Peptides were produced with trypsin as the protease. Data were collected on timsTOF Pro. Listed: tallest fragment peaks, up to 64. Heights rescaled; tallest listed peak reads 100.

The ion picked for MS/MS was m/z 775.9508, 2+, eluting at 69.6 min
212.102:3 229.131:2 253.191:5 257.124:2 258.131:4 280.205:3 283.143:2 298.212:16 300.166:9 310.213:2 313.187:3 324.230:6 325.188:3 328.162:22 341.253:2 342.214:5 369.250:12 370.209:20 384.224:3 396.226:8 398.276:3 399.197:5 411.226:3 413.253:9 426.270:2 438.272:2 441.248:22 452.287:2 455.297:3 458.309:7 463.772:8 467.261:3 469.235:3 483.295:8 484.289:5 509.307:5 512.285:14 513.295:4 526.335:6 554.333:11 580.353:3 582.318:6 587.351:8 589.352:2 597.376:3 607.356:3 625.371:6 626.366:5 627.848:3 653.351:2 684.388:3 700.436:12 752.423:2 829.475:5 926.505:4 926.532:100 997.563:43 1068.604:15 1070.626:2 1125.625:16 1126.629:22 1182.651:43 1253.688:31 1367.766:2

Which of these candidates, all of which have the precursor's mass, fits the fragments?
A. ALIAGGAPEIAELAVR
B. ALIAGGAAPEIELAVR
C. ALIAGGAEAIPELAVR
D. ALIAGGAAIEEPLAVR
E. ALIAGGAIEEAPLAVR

Answer B: ALIAGGAAPEIELAVR.

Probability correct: 0.99
Ions assigned: int AGGA at 257.124, b3-H2O at 280.205, b3 at 298.212, a4 at 341.253, b4 at 369.250, a5 at 398.276, int APEI at 411.226, b5 at 426.270, a6 at 455.297, y4 at 458.309, y8^2+ at 463.772, b6 at 483.295, a7 at 526.335, b7 at 554.333, int PEIEL at 582.318, y5 at 587.351, a8 at 597.376, b8-H2O at 607.356, b8 at 625.371, int PEIELA at 653.351, y6 at 700.436, y7 at 829.475, y8 at 926.532, y9 at 997.563, y10 at 1068.604, y11 at 1125.625, y11 M+1 at 1126.629, y12 at 1182.651, y13 at 1253.688